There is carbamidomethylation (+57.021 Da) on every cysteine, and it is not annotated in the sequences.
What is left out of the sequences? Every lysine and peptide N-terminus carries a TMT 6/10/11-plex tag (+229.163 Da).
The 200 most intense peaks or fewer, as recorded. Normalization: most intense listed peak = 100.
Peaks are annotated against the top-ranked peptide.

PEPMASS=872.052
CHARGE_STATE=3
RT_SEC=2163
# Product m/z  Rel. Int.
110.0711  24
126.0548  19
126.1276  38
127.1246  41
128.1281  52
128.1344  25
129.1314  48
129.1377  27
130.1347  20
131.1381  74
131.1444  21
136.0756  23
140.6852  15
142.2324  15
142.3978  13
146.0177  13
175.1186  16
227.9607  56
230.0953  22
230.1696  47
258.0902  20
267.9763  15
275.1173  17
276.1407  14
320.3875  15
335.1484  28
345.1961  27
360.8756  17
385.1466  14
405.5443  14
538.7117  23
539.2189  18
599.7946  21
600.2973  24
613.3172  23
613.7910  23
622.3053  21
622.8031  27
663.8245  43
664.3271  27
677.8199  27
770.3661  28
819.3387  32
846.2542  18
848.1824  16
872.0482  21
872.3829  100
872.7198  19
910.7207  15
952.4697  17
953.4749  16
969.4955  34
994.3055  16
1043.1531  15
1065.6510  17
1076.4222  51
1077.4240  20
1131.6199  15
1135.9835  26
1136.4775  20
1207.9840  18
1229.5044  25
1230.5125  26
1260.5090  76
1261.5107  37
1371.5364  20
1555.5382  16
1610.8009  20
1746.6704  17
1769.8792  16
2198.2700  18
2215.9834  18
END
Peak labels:
- 175.1186: y1
- 335.1484: y2
- 819.3387: y7
- 1076.4222: y9
- 538.7117: y9^2
- 1260.5090: y11
- 345.1961: b1
- 969.4955: b6
- 613.7910: b8^2
- 677.8199: b9^2
- 1371.5364: y12-NH3
- 613.3172: b3-NH3
- 952.4697: b6-NH3
- 872.0482: precursor^3
- 230.1696: cleaved tag
- 126.1276: tag reporter
- 127.1246: tag reporter
- 128.1281: tag reporter
- 128.1344: tag reporter
- 129.1314: tag reporter
- 129.1377: tag reporter
- 130.1347: tag reporter
- 131.1381: tag reporter
- 131.1444: tag reporter
- 953.4749: b6-NH3 M+1
- 1077.4240: y9 M+1
- 1261.5107: y11 M+1
Top hit: DERPQNPCQPSPCGPNSECR - high, 90%
PTMs: only the fixed ones | Elemental formula: C100[13C]4H165N34[15N]O38S3 | Monoisotopic mass: 2613.1321 Da | Bond coverage: 8 of 19 | From protein: Dumpy, isoform Q (dpy, M9PB30) | Species: Drosophila melanogaster | Observed mass: 2613.134 Da | Order not fixed by the main ion series: E2-N6, P7-C8, P10-S11, P12-C13, G14-E18

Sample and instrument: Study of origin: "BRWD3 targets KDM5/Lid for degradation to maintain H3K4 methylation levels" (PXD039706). The sample is from Drosophila melanogaster. Sample conditions: material: embryos; time: 18-24 h after egg laying; extract: anti-HA immunoprecipitation; mixed conditions: BRWD3-HA IP and Oregon-R control IP, 3 replicates each. The sample was digested using trypsin. Fragmentation: HCD; instrument: Orbitrap Fusion.